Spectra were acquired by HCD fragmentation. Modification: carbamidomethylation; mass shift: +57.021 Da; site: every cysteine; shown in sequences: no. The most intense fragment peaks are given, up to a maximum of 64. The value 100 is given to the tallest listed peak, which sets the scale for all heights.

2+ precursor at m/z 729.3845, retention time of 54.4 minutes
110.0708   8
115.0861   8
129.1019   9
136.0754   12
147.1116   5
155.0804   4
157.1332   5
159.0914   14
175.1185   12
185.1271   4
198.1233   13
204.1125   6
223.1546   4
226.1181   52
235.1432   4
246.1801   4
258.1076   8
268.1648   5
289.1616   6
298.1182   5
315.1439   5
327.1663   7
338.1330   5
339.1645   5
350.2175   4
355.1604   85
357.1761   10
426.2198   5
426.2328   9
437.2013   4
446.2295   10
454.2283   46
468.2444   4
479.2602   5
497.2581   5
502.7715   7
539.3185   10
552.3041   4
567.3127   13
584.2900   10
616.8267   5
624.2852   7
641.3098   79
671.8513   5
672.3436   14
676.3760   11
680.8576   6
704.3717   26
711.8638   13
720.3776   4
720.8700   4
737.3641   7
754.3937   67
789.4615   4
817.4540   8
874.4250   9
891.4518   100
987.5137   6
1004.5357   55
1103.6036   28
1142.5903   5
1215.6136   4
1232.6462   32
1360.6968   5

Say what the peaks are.
175.1185 y1+ +R, 289.1616 y2+ +N, 426.2198 y3+ +H, 497.2581 y4+ +A, 584.2900 y5+ +S, 641.3098 y6+ +G, 754.3937 y7+ +I, 891.4518 y8+ +H, 446.2295 y8++, 1004.5357 y9+ +L, 502.7715 y9++, 1103.6036 y10+ +V, 552.3041 y10++, 1232.6462 y11+ +E, 616.8267 y11++, 1360.6968 y12+ +Q, 680.8576 y12++, 226.1181 b2+ +PQ, 355.1604 b3+ +E, 454.2283 b4+ +V, 567.3127 b5+ +L, 704.3717 b6+ +H, 817.4540 b7+ +I, 624.2852 y6-NH3+, 737.3641 y7-NH3+, 874.4250 y8-NH3+, 987.5137 y9-NH3+, 1215.6136 y11-NH3+, 671.8513 y12-H2O++, 672.3436 y12-NH3++, 338.1330 b3-NH3+, 437.2013 b4-NH3+, 198.1233 a2+, 327.1663 a3+, 426.2328 a4+, 539.3185 a5+, 676.3760 a6+, 789.4615 a7+, 720.3776 precursor-H2O++, 720.8700 precursor-NH3++, 258.1076 int QE, 339.1645 int QEV-H2O, 350.2175 int VLH, 357.1761 int QEV, 479.2602 int EVLH, 110.0708 imm H

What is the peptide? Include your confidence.
PQEVLHIGSAHNR 0.99